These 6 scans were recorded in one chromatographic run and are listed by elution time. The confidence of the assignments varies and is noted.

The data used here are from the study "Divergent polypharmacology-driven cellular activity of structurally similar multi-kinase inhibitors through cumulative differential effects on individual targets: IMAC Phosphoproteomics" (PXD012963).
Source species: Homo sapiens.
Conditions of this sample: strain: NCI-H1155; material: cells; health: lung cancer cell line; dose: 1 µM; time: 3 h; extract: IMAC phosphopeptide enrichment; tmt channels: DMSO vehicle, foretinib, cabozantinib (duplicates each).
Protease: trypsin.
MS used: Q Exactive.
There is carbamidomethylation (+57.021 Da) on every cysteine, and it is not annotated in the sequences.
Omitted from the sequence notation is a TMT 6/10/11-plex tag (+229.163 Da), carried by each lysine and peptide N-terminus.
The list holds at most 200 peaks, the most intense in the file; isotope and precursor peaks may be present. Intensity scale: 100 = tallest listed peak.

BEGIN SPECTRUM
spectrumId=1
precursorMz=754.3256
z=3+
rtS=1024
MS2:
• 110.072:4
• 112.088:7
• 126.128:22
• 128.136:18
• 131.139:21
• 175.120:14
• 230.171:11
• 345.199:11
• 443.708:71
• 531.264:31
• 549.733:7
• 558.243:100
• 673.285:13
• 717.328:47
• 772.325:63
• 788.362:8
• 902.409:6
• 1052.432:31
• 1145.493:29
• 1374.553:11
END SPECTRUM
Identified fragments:
* 110.072 = immonium H
* 112.088 = immonium R-17
* 126.128 = tag reporter
* 128.136 = tag reporter
* 131.139 = tag reporter
* 175.120 = y1
* 230.171 = intact tag
* 345.199 = b1
* 443.708 = y8^2
* 531.264 = b3
* 549.733 = y11-17^2
* 558.243 = y11^2
* 673.285 = y6
* 717.328 = b5
* 772.325 = y17^2
* 788.362 = b6
* 902.409 = b8
* 1145.493 = b11
* 1374.553 = b14
Best match: DADADAGGGADGGDGRGGHSCR with an M+1 precursor
Confidence: 0.90
Calculated monoisotopic mass: 2258.9522 Da; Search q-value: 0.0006; Protein match: EKC/KEOPS complex subunit LAGE3 (LAGE3, Q14657); Protein's organism: Homo sapiens; Measured neutral mass: 2259.955 Da (M+1 peak)

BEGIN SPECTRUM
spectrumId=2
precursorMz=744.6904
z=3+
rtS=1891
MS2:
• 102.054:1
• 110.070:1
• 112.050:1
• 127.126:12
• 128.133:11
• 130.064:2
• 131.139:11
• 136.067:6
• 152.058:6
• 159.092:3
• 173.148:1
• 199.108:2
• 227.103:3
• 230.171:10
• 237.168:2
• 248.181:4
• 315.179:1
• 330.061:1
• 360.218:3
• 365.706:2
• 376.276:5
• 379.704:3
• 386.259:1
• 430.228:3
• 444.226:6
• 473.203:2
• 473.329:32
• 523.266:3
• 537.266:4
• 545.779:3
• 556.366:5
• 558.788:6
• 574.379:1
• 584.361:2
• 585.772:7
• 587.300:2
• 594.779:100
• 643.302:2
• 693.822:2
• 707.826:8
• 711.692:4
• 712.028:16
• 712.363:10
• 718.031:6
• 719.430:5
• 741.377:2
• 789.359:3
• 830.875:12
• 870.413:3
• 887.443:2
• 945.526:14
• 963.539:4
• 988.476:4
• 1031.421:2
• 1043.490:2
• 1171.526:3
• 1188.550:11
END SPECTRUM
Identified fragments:
* 102.054 = immonium E
* 127.126 = tag reporter
* 128.133 = tag reporter
* 131.139 = tag reporter
* 159.092 = immonium W
* 199.108 = internal-PE-28
* 227.103 = internal-PE
* 230.171 = intact tag
* 237.168 = y2^2
* 315.179 = b3^2
* 360.218 = y4-98^2
* 376.276 = y1
* 379.704 = b4^2
* 444.226 = b5^2
* 473.329 = y2
* 537.266 = b6^2
* 556.366 = y3-98
* 585.772 = b7-18^2
* 594.779 = b7^2
* 643.302 = b8^2
* 707.826 = b9^2
* 711.692 = prec-98^3
* 712.028 = prec-98^3 iso1
* 712.363 = prec-98^3 iso2
* 719.430 = y4-98
* 741.377 = b4-17
* 789.359 = b10^2
* 830.875 = b11-98^2
* 870.413 = b5-17
* 887.443 = b5
* 945.526 = y6-98
* 1171.526 = b7-17
* 1188.550 = b7
Best match: NREEEWDPEYT[+79.9663]PK with an M+1 precursor
Confidence: 0.99
Calculated monoisotopic mass: 2230.0349 Da; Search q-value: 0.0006; Protein match: Thyroid hormone receptor-associated protein 3 (THRAP3, Q9Y2W1); Protein's organism: Homo sapiens; Measured neutral mass: 2231.049 Da (M+1 peak)

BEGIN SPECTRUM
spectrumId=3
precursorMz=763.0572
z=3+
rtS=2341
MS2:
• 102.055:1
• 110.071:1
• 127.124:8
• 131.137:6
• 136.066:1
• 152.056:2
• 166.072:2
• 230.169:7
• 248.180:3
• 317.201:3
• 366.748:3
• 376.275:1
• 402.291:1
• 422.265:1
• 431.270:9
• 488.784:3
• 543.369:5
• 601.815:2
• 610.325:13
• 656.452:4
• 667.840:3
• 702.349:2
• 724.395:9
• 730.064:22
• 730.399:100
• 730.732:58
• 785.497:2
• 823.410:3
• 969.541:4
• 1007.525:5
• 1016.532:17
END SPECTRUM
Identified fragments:
* 102.055 = immonium E
* 127.124 = tag reporter
* 131.137 = tag reporter
* 230.169 = intact tag
* 317.201 = b1
* 366.748 = y4^2
* 402.291 = a2
* 422.265 = y5-18^2
* 431.270 = y5^2
* 488.784 = y6^2
* 543.369 = b3
* 601.815 = y8-17^2
* 610.325 = y8^2
* 656.452 = b4
* 667.840 = y9^2
* 702.349 = y10-98^2
* 730.064 = prec-98^3
* 730.399 = prec-98^3 iso1
* 730.732 = prec-98^3 iso2
* 785.497 = b5
* 823.410 = y12-98^2
* 969.541 = b7-98
Best match: SILLES[+79.9663]DNEDEKLSR with an M+1 precursor
Confidence: 0.99
Calculated monoisotopic mass: 2285.1558 Da; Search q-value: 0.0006; Protein match: Tau-tubulin kinase 2 (TTBK2, Q6IQ55); Protein's organism: Homo sapiens; Measured neutral mass: 2286.150 Da (M+1 peak)

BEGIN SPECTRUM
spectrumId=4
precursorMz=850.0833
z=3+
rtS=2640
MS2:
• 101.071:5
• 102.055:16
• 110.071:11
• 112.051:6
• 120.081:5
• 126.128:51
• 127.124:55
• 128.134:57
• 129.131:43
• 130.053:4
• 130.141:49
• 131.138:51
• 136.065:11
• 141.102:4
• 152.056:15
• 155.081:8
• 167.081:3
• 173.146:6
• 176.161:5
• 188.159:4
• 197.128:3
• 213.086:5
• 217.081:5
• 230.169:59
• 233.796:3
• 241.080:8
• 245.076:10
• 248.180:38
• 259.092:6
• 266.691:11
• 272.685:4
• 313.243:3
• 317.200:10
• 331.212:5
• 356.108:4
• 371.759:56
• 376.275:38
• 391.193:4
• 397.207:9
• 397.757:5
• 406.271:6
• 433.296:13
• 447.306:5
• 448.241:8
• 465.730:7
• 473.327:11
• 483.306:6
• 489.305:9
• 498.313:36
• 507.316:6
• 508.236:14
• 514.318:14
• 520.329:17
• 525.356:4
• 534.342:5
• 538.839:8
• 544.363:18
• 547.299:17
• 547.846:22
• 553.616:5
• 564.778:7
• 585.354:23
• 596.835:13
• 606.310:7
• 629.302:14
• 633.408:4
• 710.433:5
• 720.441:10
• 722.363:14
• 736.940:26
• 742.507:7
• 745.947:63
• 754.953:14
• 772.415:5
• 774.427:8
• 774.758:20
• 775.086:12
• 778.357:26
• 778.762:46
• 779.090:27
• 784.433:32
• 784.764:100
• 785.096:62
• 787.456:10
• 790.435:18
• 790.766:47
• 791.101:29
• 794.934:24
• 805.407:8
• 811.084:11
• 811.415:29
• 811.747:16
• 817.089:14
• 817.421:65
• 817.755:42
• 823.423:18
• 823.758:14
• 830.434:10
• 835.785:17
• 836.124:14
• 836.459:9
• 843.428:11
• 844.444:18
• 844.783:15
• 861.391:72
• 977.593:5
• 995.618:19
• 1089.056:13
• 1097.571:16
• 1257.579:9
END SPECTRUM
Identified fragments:
* 102.055 = immonium E
* 126.128 = tag reporter
* 127.124 = tag reporter
* 128.134 = tag reporter
* 129.131 = tag reporter
* 130.141 = tag reporter
* 131.138 = tag reporter
* 230.169 = intact tag
* 266.691 = y2^2
* 317.200 = b1
* 371.759 = y4^2
* 376.275 = y1
* 397.207 = internal-PGLE
* 406.271 = y5-98^2
* 448.241 = b2
* 498.313 = y7-98^2
* 547.299 = y7^2
* 547.846 = y8-98^2
* 596.835 = y8^2
* 606.310 = b4
* 742.507 = y4
* 745.947 = y12-98^2
* 778.357 = b6
* 794.934 = y12^2
* 817.089 = prec-98^3
* 817.421 = prec-98^3 iso1
* 817.755 = prec-98^3 iso2
* 861.391 = b7-98
* 995.618 = y7-98
Best match: SMGTGDT[+79.9663]PGLEVPSS[+79.9663]PLRK with an M+1 precursor
Confidence: 0.90
Close rivals: SMGTGDT[+79.9663]PGLEVPS[+79.9663]SPLRK with an M+1 precursor, probability 0.05
Localization is not certain.
Calculated monoisotopic mass: 2546.2259 Da; Protein match: Zinc finger C3HC-type protein 1 (ZC3HC1, Q86WB0); Protein's organism: Homo sapiens; Measured neutral mass: 2547.228 Da (M+1 peak)

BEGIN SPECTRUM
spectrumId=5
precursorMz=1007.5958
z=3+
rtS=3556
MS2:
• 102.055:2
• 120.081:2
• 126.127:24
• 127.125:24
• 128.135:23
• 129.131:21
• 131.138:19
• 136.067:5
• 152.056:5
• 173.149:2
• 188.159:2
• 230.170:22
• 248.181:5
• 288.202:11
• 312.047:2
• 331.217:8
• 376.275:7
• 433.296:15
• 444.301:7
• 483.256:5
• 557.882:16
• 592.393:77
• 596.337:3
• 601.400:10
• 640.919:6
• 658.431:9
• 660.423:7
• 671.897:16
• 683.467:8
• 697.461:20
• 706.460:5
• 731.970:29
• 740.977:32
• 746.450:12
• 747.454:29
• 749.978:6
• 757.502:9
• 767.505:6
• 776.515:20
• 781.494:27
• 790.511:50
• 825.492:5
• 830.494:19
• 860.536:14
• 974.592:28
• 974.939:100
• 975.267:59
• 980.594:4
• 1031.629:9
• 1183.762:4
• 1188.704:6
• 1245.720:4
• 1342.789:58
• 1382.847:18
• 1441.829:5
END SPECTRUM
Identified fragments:
* 126.127 = tag reporter
* 127.125 = tag reporter
* 128.135 = tag reporter
* 129.131 = tag reporter
* 131.138 = tag reporter
* 230.170 = intact tag
* 331.217 = b1
* 376.275 = y1
* 433.296 = y2
* 444.301 = b2
* 483.256 = internal-PGGSAL
* 557.882 = b6^2
* 592.393 = b7-98^2
* 640.919 = b8-98^2
* 658.431 = b4
* 660.423 = y4
* 671.897 = y12^2
* 697.461 = b9-98^2
* 740.977 = b10-98^2
* 746.450 = b9^2
* 747.454 = y5
* 757.502 = b5
* 790.511 = b11-98^2
* 830.494 = b11-18^2
* 860.536 = y6
* 1031.629 = b17-98^2
* 1188.704 = y10
* 1342.789 = y12
Best match: TITLVKS[+79.9663]PISVPGGSALISNLGK with an M+1 precursor
Confidence: 0.99
Calculated monoisotopic mass: 3018.7703 Da; Protein match: Host cell factor 1 (HCFC1, P51610); Protein's organism: Homo sapiens; Measured neutral mass: 3019.766 Da (M+1 peak)

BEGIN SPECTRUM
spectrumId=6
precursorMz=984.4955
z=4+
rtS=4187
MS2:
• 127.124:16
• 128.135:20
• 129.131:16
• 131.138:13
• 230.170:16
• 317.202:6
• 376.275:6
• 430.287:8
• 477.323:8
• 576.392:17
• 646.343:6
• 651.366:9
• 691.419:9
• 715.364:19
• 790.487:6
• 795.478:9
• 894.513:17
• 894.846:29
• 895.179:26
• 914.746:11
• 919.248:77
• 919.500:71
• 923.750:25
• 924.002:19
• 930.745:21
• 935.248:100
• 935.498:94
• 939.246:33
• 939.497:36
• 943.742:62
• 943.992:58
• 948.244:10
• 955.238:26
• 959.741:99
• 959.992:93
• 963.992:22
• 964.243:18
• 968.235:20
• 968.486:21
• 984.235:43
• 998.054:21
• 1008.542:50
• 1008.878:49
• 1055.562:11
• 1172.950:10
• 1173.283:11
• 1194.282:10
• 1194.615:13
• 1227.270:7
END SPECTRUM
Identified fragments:
* 127.124 = tag reporter
* 128.135 = tag reporter
* 129.131 = tag reporter
* 131.138 = tag reporter
* 230.170 = intact tag
* 317.202 = b1
* 376.275 = y1
* 430.287 = b2
* 477.323 = y2
* 576.392 = y3
* 646.343 = b4-98
* 691.419 = y4
* 790.487 = y5
* 795.478 = y10^2
* 894.513 = y17^3
* 894.846 = y17^3 iso1
* 895.179 = y17^3 iso2
* 998.054 = y13^2
* 1055.562 = y14^2
Best match: SLM[+15.9949]S[+79.9663]S[+79.9663]PEDLTKDFEELKAEEVDVTK with an M+2 precursor
Confidence: 0.80
Close rivals: SLM[+15.9949]SS[+79.9663]PEDLT[+79.9663]KDFEELKAEEVDVTK with an M+2 precursor, probability 0.05
Localization is not certain.
Protein match: Microtubule-associated protein 1B (MAP1B, P46821); Protein's organism: Homo sapiens; Measured neutral mass: 3933.953 Da (M+2 peak)